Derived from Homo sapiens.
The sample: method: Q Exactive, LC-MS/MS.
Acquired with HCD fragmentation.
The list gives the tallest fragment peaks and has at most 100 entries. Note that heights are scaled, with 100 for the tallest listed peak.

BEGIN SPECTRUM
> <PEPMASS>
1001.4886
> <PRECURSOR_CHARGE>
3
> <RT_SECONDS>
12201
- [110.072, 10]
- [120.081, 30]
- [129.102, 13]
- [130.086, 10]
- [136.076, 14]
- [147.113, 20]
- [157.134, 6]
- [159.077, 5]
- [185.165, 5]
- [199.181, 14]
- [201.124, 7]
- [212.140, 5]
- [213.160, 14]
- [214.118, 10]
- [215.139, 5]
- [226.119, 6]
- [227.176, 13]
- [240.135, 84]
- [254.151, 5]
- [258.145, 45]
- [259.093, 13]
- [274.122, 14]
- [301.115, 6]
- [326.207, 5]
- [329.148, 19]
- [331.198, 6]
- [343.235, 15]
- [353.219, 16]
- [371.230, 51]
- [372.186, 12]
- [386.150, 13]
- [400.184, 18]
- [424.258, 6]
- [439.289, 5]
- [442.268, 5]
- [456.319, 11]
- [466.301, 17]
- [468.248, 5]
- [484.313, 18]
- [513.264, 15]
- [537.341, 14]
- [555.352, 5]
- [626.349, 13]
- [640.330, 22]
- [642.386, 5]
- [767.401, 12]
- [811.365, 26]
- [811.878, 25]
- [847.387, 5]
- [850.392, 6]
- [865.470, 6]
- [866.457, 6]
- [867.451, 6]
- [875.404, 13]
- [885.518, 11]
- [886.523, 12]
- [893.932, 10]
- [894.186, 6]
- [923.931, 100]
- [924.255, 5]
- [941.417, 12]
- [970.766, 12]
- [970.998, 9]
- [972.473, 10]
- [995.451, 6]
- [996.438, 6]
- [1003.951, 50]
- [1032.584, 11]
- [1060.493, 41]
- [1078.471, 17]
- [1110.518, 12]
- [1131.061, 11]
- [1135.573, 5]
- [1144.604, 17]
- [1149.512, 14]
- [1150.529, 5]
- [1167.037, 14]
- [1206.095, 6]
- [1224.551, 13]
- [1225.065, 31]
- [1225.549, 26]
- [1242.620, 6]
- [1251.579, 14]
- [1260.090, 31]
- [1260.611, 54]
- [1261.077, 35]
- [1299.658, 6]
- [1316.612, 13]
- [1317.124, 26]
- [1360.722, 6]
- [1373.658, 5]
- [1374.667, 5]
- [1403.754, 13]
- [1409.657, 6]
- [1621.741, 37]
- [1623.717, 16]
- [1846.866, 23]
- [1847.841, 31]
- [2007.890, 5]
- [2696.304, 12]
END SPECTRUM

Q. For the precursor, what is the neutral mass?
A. From (m/z − 1.00728) × 3 we get 3001.444 Da.

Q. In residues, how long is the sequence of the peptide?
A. The peptide is 28 residues long.

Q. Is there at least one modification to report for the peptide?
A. Yes. Modification list: carbamidomethylation on C11 and carbamidomethylation on C26.

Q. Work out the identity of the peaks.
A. 941.417 y8, 1078.471 y9, 1149.512 y10, 1409.657 y12, 1621.741 y14, 811.365 y14++, 875.404 y16++, 1846.866 y17, 923.931 y17++, 1003.951 y18++, 1060.493 y19++, 1167.037 y21++, 1224.551 y22++, 1260.090 y23++, 1316.612 y24++, 159.077 b2, 258.145 b3, 371.230 b4, 484.313 b5, 555.352 b6, 995.451 y18-NH3++, 1251.579 y23-NH3++, 240.135 b3-H2O, 353.219 b4-H2O, 466.301 b5-H2O, 537.341 b6-H2O, 767.401 b8-NH3, 865.470 b9-H2O, 866.457 b9-NH3, 343.235 a4, 456.319 a5, 185.165 int. VL-CO, 199.181 int. LL-CO, 201.124 int. TV, 213.160 int. VL, 214.118 int. NV, 226.119 int. PGA, 227.176 int. LL, 274.122 int. IC[Carbamidomethyl], 301.115 int. ADN, 329.148 int. DNV, 386.150 int. C[Carbamidomethyl]PGA, 400.184 int. ADNV, 110.072 H immonium, 120.081 F immonium, 1317.124 y24++ M+1

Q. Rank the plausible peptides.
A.
  GTVLLADNVIC[Carbamidomethyl]PGAPDFLAHVRGSSC[Carbamidomethyl]FE (confident)

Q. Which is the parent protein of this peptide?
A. Catechol O-methyltransferase (COMT, P21964), residues 213 to 240.